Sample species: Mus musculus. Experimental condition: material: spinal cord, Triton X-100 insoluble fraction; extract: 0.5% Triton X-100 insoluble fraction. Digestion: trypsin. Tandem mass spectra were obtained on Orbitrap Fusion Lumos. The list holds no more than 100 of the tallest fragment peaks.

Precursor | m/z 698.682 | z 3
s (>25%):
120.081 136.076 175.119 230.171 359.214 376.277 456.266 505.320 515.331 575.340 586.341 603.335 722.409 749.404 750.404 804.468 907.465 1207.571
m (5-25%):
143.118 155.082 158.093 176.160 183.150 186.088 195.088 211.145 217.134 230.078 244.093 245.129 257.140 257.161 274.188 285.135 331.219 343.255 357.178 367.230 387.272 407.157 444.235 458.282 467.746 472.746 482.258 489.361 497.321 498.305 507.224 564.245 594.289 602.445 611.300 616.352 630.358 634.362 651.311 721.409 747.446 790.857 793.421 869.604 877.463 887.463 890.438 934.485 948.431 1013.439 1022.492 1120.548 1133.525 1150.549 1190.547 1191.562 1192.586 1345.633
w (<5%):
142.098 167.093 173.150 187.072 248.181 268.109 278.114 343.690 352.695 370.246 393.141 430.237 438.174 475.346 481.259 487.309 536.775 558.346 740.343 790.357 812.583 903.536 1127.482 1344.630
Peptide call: (tmt)-EPFFHGQDNYDQLVR (99%)
Molecular formula: C92[13C]4H137N24[15N]O28 | Share of listed intensity explained: 69% | Backbone bonds with an ion: 14 of 14 | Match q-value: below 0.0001 | Species: Mus musculus | Neutral mass: 2093.024 Da | Residues the ladder does not order: none
Peak labels: 175.119 [y1], 274.188 [y2], 387.272 [y3], 515.331 [y4], 630.358 [y5], 793.421 [y6], 907.465 [y7], 1022.492 [y8], 1150.549 [y9], 1207.571 [y10], 1344.630 [y11], 359.214 [b1], 456.266 [b2], 603.335 [b3], 750.404 [b4], 887.463 [b5], 444.235 [b5 2+], 472.746 [b6 2+], 536.775 [b7 2+], 594.289 [b8 2+], 651.311 [b9 2+], 790.357 [b11 2+], 158.093 [y1-NH3], 257.161 [y2-NH3], 370.246 [y3-NH3], 497.321 [y4-H2O], 498.305 [y4-NH3], 890.438 [y7-NH3], 1133.525 [y9-NH3], 1190.547 [y10-NH3], 331.219 [a1], 575.340 [a3], 722.409 [a4], 167.093 [int(HG-CO)], 186.088 [int(GQ)], 195.088 [int(HG)], 217.134 [int(PF-CO)], 230.078 [int(DN)], 244.093 [int(QD)], 245.129 [int(PF)], 257.140 [int(FH-CO)], 278.114 [int(NY)], 285.135 [int(FH)], 357.178 [int(DQL)], 393.141 [int(DNY)], 407.157 [int(YDQ)], 438.174 [int(HGQD)], 120.081 [imm F], 136.076 [imm Y], 230.171 [intact tag], 790.857 [b11 2+ isotope], 1345.633 [y11 isotope]
Likely also present: (tmt)-IDQYQGADAVGLEEK(tmt) [z=3] - 376.277 [y1], 458.282 [b2], 505.320 [y2], 586.341 [b3], 634.362 [y3], 747.446 [y4], 749.404 [b4], 804.468 [y5], 877.463 [b5], 903.536 [y6], 934.485 [b6], 1120.548 [b8]